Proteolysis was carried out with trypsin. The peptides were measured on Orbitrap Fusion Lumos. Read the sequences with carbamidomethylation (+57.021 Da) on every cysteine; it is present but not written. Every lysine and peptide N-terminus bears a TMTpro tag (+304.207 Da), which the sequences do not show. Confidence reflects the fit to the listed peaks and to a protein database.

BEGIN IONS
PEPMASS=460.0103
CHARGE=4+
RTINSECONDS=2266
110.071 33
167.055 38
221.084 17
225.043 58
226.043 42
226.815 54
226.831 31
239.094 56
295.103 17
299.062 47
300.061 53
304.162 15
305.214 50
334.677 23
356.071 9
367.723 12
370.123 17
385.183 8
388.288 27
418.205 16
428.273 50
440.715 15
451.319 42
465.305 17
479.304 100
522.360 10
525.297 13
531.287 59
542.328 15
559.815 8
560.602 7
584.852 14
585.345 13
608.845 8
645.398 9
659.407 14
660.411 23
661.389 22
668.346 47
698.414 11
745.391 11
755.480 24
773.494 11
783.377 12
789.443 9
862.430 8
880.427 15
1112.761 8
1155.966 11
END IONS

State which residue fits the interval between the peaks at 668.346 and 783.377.
Measured gap 115.031 versus residue mass 115.027: a match to asparagine (N) with deamidation.

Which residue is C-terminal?
R = arginine.

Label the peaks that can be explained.
m/z 110.071: Imm-H
m/z 304.162: y_2
m/z 305.214: cleaved tag
m/z 334.677: y_5++
m/z 418.205: y_3
m/z 440.715: y_7++
m/z 479.304: b_3++
m/z 525.297: b_2
m/z 531.287: y_4
m/z 585.345: b_5++
m/z 668.346: y_5
m/z 783.377: y_6
m/z 880.427: y_7

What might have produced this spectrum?
YGKPN(+0.98)HLNER
Posterior probability: 99%

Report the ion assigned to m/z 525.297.
Identity of m/z 525.297: b_2 - the first 2 residues (YG), charge 1+.